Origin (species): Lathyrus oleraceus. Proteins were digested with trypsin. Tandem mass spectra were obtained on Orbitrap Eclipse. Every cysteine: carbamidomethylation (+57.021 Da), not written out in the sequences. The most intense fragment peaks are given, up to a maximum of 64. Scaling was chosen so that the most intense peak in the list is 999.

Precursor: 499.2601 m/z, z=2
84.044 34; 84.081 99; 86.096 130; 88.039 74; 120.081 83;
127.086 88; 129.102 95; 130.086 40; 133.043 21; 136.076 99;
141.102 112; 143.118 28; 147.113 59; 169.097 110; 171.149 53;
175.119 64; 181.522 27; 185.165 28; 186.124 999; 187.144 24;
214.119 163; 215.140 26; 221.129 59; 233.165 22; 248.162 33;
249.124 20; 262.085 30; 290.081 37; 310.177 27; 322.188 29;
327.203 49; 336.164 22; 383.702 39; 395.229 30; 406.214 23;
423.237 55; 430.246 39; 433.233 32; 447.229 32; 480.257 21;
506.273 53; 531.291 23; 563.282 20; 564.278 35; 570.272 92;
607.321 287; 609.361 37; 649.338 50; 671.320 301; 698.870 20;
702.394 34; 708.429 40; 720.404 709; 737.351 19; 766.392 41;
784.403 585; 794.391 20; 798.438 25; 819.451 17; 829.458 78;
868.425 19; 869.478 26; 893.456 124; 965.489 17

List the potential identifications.
NVLTM[Oxidation]TFR, firm, 99%

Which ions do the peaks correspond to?
175.12 y1, 322.19 y2, 423.24 y3, 570.27 y4, 671.32 y5, 336.16 y5++, 784.40 y6, 214.12 b2, 327.20 b3, 506.27 y4-CH4SO, 607.32 y5-CH4SO, 720.40 y6-CH4SO, 766.39 y6-H2O, 383.70 y6-H2O++, 433.23 y7-H2O++, 310.18 b3-NH3, 186.12 a2, 187.14 internal LT-CO, 215.14 internal LT, 221.13 internal TF-CO, 249.12 internal TF, 86.10 imm(L/I), 120.08 imm(F)

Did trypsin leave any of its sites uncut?
No.

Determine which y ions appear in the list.
y1, y2, y3, y4, y5 and y6.